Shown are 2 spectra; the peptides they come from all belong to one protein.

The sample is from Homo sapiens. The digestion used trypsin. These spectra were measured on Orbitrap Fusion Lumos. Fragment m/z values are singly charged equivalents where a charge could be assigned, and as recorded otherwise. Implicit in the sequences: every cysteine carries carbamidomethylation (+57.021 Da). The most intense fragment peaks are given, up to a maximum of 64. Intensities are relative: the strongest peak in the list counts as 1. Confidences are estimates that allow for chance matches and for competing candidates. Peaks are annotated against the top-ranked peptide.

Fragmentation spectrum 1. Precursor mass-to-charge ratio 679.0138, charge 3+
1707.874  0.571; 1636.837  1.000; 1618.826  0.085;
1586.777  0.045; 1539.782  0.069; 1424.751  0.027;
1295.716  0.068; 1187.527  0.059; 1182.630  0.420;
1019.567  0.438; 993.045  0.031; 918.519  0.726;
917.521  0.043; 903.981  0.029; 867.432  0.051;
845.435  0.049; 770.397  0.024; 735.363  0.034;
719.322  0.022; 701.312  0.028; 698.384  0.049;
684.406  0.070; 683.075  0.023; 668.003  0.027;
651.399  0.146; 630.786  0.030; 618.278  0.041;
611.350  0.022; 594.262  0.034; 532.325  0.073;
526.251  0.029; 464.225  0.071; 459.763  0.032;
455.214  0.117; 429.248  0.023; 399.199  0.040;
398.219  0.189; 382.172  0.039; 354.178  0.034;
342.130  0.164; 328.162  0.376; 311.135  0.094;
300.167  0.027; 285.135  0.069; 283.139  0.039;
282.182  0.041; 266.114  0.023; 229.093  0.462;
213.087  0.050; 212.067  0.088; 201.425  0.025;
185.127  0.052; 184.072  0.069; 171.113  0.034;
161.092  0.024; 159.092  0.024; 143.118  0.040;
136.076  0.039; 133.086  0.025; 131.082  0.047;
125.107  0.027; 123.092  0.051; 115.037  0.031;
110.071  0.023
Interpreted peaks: 110.071 imm. H, 136.076 imm. Y, 143.118 int(VA-CO), 159.092 imm. W, 171.113 int(VA), 185.127 y1, 212.067 b2-NH3, 213.087 int(PD), 229.093 b2, 300.167 a3, 311.135 b3-NH3, 328.162 b3, 342.130 int(PDE), 382.172 b4-NH3, 399.199 b4, 455.214 int(PDEL), 459.763 y7 2+, 618.278 int(PDELY), 684.406 y5, 719.322 int(PDELYT), 770.397 y12 2+, 845.435 y14-H2O 2+, 903.981 y15 2+, 918.519 y7, 1019.567 y8, 1182.630 y9, 1295.716 y10, 1424.751 y11, 1539.782 y12, 1618.826 y13-H2O, 1636.837 y13, 1707.874 y14
Leading candidate: NNVAPDELYTPHSWLLR(+10.01)
Posterior probability: 0.99

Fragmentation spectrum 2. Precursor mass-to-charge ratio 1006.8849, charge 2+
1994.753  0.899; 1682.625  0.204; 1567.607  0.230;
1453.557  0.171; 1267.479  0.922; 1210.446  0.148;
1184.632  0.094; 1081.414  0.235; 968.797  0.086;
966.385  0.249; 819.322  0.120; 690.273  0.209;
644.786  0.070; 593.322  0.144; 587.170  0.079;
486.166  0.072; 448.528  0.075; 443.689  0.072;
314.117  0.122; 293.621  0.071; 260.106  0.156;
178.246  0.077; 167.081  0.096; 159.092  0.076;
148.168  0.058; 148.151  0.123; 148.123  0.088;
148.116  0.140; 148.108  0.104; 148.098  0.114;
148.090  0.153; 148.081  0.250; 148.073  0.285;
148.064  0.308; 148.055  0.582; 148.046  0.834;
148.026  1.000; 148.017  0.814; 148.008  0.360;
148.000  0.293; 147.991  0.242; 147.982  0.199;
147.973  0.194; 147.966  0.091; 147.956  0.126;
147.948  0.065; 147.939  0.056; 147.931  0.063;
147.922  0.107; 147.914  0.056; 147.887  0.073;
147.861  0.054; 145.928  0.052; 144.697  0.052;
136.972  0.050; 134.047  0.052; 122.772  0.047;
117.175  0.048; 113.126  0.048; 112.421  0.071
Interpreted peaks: 159.092 imm. W, 260.106 b2, 314.117 b3-NH3, 486.166 b5-NH3, 690.273 y5, 819.322 y6, 966.385 y7, 1081.414 y8, 1210.446 y9, 1267.479 y10, 1453.557 y11, 1567.607 y13, 1682.625 y14
Leading candidate: QMADGGWGEDFESCEER(+10.01)
Posterior probability: 0.99

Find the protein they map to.
Lanosterol synthase (LSS, P48449).

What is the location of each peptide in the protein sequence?
NNVAPDELYTPHSWLLR (278-294), QMADGGWGEDFESCEER (623-639).

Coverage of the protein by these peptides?
In residues: 34 of 732, or 5%.